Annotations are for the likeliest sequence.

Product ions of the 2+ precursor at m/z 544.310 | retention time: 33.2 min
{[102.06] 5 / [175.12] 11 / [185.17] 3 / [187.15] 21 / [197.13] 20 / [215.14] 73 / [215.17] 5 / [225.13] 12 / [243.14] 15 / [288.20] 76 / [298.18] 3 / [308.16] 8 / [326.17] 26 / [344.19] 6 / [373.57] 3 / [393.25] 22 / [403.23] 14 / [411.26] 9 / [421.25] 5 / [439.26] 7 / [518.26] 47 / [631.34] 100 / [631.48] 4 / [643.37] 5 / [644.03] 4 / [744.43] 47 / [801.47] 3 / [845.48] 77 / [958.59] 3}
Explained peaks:
mz,ion
175.12,y1
288.20,y2
403.23,y3
518.26,y4
631.34,y5
744.43,y6
845.48,y7
243.14,b2
225.13,b2-H2O
326.17,b3-H2O
439.26,b4-H2O
102.06,a1
215.14,a2
Candidates, best first:
1. ELTLLDDIR 99%
Mods: none
Chemical formula: C47H82N12O17
Explained intensity: 80%
Source protein: Valine--tRNA ligase (valS, A0A4P6HFE9)
Position in protein: 331-339
Precursor neutral mass: 1086.605 Da
Order not shown by the fragments: E1-L2

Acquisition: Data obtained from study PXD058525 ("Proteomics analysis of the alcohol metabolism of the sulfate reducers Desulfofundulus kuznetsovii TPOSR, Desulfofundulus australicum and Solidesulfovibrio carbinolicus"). Conditions of this sample: material: cells; genotype: wild type; treatment: electron donor: ethanol; dose: 20 mM; medium: sulfate basal medium with cobalt and vitamin B12; time: mid-exponential phase. Digestion protease: trypsin. These are HCD spectra acquired on Orbitrap Exploris 480.